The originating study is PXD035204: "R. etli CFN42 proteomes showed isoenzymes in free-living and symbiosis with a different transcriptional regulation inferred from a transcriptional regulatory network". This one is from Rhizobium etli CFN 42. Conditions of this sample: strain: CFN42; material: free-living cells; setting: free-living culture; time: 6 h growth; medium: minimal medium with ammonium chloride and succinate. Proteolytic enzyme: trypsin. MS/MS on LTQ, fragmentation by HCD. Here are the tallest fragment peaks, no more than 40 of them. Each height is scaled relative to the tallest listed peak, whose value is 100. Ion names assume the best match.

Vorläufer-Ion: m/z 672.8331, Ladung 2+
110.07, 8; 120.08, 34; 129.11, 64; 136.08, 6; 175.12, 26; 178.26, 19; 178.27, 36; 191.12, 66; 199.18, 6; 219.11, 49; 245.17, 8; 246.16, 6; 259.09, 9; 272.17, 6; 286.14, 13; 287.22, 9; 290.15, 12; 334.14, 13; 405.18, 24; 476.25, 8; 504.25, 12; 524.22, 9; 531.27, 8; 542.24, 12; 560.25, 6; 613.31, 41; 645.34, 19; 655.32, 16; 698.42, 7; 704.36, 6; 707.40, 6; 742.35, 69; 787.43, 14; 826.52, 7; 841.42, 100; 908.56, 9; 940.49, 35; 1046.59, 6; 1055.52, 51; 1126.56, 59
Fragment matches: 120.08 [immonium F]; 136.08 [immonium Y]; 175.12 [y1]; 191.12 [a2]; 219.11 [b2]; 246.16 [y2]; 286.14 [internal ADV]; 290.15 [b3]; 334.14 [internal FAD]; 405.18 [b4]; 476.25 [a5]; 504.25 [b5]; 613.31 [y5]; 742.35 [y6]; 841.42 [y7]; 940.49 [y8]; 1055.52 [y9]; 1126.56 [y10]
Putative peptide: AFADVVEGYFAR
How sure: firm
Modifications: none; Molecular formula: C63H89N15O18; Precursor error: +0.5 ppm; Intensity explained: 68%; Cleavages seen: 8 of 11; Protein match: Probable glycosyltransferase protein (RHE_CH01559, Q2K9X5); Protein positions: 446-457; Protein's organism: Rhizobium etli